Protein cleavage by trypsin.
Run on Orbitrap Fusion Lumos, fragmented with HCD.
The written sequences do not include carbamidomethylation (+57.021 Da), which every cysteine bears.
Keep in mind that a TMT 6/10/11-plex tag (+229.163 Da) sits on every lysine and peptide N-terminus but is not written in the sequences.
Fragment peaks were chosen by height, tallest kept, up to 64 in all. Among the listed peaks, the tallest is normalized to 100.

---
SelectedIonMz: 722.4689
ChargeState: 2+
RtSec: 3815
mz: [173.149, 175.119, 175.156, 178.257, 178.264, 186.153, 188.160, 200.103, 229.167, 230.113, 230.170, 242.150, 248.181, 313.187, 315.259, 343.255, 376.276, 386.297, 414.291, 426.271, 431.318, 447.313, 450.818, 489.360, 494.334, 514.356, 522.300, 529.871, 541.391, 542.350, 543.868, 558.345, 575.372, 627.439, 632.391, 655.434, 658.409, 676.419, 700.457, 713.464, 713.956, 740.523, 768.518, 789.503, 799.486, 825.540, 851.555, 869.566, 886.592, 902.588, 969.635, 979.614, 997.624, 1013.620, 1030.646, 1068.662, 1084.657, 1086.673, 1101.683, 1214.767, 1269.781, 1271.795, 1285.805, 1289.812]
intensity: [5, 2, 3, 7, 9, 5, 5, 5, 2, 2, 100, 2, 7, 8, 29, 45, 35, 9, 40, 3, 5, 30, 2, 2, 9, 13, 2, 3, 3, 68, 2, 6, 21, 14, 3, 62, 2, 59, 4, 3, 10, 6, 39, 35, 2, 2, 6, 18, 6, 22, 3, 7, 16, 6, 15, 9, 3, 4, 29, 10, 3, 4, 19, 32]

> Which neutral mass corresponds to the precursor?
Evaluating 2 × (m/z − 1.00728) gives 1442.923 Da.

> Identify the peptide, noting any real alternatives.
LAQLITQAK
Certainty: firm

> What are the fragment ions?
376.276 → y1
447.313 → y2
575.372 → y3
676.419 → y4
789.503 → y5
902.588 → y6
1030.646 → y7
1101.683 → y8
343.255 → b1
414.291 → b2
542.350 → b3
655.434 → b4
768.518 → b5
869.566 → b6
997.624 → b7
1068.662 → b8
558.345 → y3-NH3
658.409 → y4-H2O
1013.620 → y7-NH3
1084.657 → y8-NH3
851.555 → b6-H2O
979.614 → b7-H2O
315.259 → a1
386.297 → a2
514.356 → a3
627.439 → a4
740.523 → a5
969.635 → a7
713.464 → precursor-H2O^2+
713.956 → precursor-NH3^2+
200.103 → internal AQ
230.113 → internal TQ
242.150 → internal QL
313.187 → internal AQL
426.271 → internal AQLI
230.170 → tag ion

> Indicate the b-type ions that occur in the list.
b1, b2, b3, b4, b5, b6, b7 and b8.

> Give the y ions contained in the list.
y1, y2, y3, y4, y5, y6, y7 and y8.

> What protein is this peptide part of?
Sphingomyelin phosphodiesterase 4 (Smpd4, A0A8C2QLT4), residues 594 to 602 (not unique: other genes encoding it, 1).

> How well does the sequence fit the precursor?
The computed m/z is 722.4686; the error is therefore +0.4 ppm.